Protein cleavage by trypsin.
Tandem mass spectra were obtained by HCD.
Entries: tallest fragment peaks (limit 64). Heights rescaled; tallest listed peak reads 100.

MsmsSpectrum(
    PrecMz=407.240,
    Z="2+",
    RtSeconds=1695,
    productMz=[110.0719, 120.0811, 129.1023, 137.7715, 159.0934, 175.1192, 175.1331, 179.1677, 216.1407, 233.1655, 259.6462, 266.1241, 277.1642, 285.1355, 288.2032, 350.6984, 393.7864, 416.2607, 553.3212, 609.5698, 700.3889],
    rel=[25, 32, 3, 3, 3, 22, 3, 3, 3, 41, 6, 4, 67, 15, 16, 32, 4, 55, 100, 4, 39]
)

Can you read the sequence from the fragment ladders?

At charge 2+, a precursor m/z of 407.240 gives a neutral mass of 812.465 Da.

y-ion ladder, read starting at the C-terminus, from H2O plus a proton (19.018):
y1 175.1192: +156.1014 = R
y2 288.2032: +113.0840 = L/I
y3 416.2607: +128.0575 = Q
y4 553.3212: +137.0605 = H
y5 700.3889: +147.0677 = F
Step from the final y ion to the whole peptide (MH+): 113.08 = L/I

matched_peptide = IFHQLR; calculated_mass = 812.466 Da. The mass differences alone cannot distinguish L from I.

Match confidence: 0.99
Peak annotations:
175.1192: y(1)
288.2032: y(2)
416.2607: y(3)
553.3212: y(4)
277.1642: y(4)²⁺
700.3889: y(5)
350.6984: y(5)²⁺
233.1655: a(2)
266.1241: int. HQ
285.1355: int. FH
110.0719: Imm-H
120.0811: Imm-F